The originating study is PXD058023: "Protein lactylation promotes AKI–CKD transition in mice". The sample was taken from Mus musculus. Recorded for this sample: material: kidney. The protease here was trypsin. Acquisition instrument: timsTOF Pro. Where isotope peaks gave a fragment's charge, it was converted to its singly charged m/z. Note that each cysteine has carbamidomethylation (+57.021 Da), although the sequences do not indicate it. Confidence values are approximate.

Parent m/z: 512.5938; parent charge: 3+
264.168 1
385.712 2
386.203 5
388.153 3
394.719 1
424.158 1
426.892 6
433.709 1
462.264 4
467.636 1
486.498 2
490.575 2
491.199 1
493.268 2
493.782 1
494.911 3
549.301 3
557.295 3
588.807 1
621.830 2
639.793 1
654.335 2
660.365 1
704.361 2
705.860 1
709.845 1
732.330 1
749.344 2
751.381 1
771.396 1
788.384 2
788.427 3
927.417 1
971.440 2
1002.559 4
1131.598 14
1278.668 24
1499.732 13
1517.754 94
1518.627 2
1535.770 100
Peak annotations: 660.365 -> y5; 788.427 -> y6 +Q; 394.719 -> y6 2+; 1002.559 -> y7 +K(hib); 1131.598 -> y8 +E; 1278.668 -> y9 +F; 426.892 -> y9 3+; 704.361 -> y10 2+ +E; 264.168 -> y4-H2O 2+; 771.396 -> y6-NH3; 385.712 -> y6-H2O 2+; 386.203 -> y6-NH3 2+; 493.268 -> y7-NH3 2+; 557.295 -> y8-H2O 2+; 388.153 -> b3-NH3; 1535.770 -> precursor
Best candidate: QEFEK(hib)QDELKR (90%)
Modified residues: hydroxyisobutyrylation on K5
Calculated monoisotopic mass: 1534.7627 Da
Mass error: -2.1 ppm
Bond coverage: 6 of 10
Source protein: Cullin-associated NEDD8-dissociated protein 1 (Cand1, Q6ZQ38)
Taxon: Mus musculus
Neutral mass: 1534.760 Da
Order taken from the database: D7-R11